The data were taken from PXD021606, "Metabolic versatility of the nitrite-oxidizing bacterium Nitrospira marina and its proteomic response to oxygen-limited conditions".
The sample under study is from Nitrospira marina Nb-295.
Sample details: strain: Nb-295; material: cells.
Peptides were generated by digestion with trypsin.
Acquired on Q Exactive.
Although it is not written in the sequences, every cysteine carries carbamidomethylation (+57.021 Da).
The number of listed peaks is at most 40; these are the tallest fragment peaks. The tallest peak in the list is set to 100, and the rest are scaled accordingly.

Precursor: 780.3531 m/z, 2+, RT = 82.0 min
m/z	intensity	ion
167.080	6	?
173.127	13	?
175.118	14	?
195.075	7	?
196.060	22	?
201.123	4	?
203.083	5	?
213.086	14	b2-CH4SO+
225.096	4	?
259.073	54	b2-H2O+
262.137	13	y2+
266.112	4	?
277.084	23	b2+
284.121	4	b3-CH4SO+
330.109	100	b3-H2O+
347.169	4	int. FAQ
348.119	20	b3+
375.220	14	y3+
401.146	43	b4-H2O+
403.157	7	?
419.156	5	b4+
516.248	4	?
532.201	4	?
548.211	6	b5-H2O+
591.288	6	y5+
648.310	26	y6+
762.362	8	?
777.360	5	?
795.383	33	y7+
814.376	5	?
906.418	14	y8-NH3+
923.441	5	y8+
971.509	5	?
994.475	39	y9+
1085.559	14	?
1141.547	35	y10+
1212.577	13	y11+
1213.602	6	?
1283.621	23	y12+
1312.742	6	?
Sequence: EM[Oxidation]AAFAQFGSELDK (confidence 99%)
Formula: C68H102N16O24S
Precursor error: -3.7 ppm
Backbone bonds with an ion: 10 of 13
Neutral mass: 1558.692 Da